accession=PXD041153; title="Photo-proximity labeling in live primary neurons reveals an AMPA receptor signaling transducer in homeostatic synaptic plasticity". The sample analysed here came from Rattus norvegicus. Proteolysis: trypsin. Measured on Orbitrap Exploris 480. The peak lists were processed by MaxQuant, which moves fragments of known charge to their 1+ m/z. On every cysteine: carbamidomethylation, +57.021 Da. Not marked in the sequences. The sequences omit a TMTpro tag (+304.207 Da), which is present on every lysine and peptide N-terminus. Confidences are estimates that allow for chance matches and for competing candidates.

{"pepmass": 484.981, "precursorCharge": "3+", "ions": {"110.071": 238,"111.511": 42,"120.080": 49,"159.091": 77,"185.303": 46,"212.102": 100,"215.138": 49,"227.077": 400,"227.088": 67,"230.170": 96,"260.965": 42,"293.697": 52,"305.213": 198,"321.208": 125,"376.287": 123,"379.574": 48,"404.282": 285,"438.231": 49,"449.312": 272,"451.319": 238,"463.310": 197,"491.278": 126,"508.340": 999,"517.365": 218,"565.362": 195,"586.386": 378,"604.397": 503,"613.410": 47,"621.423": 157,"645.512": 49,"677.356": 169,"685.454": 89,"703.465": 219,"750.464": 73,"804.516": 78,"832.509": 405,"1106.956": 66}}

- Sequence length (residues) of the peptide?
  The peptide is 8 residues long.

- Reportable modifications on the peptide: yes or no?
  No reportable modification.

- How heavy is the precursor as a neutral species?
  Take the m/z, subtract 1.00728, multiply what remains by 3, and you get 1451.921 Da.

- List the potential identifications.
  1. VLSVELGK, probability 0.99

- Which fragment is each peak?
  508.340,y(2)
604.397,b(3)
832.509,b(5)
586.386,b(3)-H2O
404.282,b(1)
451.319,y(1)
703.465,b(4)
517.365,b(2)
305.213,whole tag
621.423,y(3)
376.287,a(1)
685.454,b(4)-H2O
804.516,a(5)
750.464,y(4)

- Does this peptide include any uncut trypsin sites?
  No missed sites.

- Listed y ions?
  y1, y2, y3 and y4.

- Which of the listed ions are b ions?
  b1, b2, b3, b4 and b5.

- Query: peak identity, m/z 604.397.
  Ion: b(3). m/z: 604.397. Corresponds to the first 3 residues (VLS), charge 1+.